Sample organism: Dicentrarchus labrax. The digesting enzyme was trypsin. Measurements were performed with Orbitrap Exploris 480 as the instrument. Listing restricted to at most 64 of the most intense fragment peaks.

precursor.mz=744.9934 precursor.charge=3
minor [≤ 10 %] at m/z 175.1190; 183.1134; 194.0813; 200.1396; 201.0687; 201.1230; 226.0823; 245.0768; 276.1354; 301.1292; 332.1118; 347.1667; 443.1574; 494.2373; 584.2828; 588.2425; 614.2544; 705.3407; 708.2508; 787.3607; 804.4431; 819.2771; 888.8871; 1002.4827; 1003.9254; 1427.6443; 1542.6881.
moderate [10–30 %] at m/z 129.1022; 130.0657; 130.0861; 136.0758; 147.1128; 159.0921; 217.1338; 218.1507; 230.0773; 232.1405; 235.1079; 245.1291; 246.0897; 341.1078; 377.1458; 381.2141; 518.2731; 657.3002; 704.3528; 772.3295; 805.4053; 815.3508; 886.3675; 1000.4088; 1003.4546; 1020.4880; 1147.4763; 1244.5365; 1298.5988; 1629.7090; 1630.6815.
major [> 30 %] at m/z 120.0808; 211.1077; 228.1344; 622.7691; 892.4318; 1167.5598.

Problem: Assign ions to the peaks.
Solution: 120.0808 [F immonium] | 892.4318 [y7] | 228.1344 [b2] | 1167.5598 [y9] | 211.1077 [b2-NH3] | 129.1022 [y1-H2O] | 1020.4880 [y8] | 518.2731 [y4] | 136.0758 [Y immonium] | 230.0773 [internal-ND] | 147.1128 [y1] | 381.2141 [y3] | 805.4053 [y6] | 1298.5988 [y10] | 704.3528 [y5] | 159.0921 [W immonium] | 377.1458 [internal-NDF] | 218.1507 [y2] | 1629.7090 [y13] | 130.0861 [y1-NH3] | 815.3508 [y13^2] | 235.1079 [internal-FS] | 332.1118 [internal-SDE] | 201.1230 [y2-NH3] | 1427.6443 [y11] | 888.8871 [y14^2] | 1002.4827 [y8-H2O] | 200.1396 [a2] | 245.0768 [internal-DE] | 301.1292 [internal-HY] | 276.1354 [internal-FQ] | 584.2828 [y9^2]

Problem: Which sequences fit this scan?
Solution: VQNDFSDEMFQSTWHYAK - 99%

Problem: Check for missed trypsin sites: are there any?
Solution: Missed cleavages: none.

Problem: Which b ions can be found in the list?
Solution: b2.